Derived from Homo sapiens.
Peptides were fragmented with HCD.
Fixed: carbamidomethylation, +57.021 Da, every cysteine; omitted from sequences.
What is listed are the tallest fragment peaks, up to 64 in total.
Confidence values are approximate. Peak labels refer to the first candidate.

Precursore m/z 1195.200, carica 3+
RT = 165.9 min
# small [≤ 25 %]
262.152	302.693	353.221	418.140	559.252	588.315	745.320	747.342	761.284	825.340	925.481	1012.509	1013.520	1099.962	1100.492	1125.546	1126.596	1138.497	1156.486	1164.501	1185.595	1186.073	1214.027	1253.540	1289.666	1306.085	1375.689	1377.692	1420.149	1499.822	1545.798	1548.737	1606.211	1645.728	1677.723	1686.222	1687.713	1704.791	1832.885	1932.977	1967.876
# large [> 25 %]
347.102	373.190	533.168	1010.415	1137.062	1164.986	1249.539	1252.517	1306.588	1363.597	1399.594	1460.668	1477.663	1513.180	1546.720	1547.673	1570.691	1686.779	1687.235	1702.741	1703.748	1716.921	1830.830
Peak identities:
- 262.152: y2 +SR
- 825.340: y7
- 1010.415: y9 +GQ
- 1252.517: y11 +NQ
- 1399.594: y12 +F
- 1645.728: y14 +VF
- 1702.741: y15 +G
- 1830.830: y16 +Q
- 1967.876: y17 +H
- 1099.962: y19++ +CA
- 1164.501: y20++ +E
- 1214.027: y21++ +V
- 1249.539: y22++ +A
- 1306.085: y23++ +L
- 1363.597: y24++ +D
- 1420.149: y25++ +L
- 1477.663: y26++ +D
- 1513.180: y27++ +A
- 1570.691: y28++ +D
- 1606.211: y29++ +A
- 1686.222: y30++ +C
- 373.190: b3 +IVC
- 559.252: b5 +AD
- 745.320: b7 +AD
- 1677.723: y30-NH3++
- 347.102: int. CAD
- 418.140: int. CADA
- 1306.588: y23++ isotope
- 1703.748: y15 isotope
Putative peptide: IVCADADLDLAVECAHQGVFFNQGQCCTAASR
Est. probability: 99%
Modified residues: only the fixed ones
Elemental formula: C148H231N45O51S4
Theoretical neutral mass: 3582.5748 Da
Share of listed intensity explained: 49%
Observed mass: 3582.578 Da